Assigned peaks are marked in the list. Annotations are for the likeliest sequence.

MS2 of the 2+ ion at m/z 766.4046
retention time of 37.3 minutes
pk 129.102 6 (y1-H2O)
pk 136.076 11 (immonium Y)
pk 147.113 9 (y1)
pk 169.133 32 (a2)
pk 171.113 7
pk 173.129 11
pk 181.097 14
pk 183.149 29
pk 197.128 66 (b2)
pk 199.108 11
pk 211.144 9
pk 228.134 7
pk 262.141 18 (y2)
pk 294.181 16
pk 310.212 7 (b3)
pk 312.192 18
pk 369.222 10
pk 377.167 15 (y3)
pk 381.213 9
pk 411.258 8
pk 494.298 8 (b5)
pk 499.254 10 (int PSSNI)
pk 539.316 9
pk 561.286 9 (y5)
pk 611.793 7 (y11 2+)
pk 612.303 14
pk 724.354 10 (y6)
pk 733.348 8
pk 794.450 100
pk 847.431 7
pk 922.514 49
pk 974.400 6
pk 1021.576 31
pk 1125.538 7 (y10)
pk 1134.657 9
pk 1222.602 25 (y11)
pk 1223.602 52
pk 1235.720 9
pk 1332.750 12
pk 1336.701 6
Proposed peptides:
1) VPIPSSNIYAIN[+0.9840]DK: confident
Modified residues: deamidation on N12
Elemental formula: C69H110N16O23
Calculated mass: 1530.7930 Da
Error: +1.1 ppm
Intensity explained: 34%
Precursor neutral mass: 1530.795 Da

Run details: Biological source: Olea europaea subsp. europaea. Conditions of this sample: strain: cultivar Galega vulgar, embryogenic line; material: conditioned culture medium (secretome). Protease: trypsin. Source instrument: Orbitrap Exploris 240.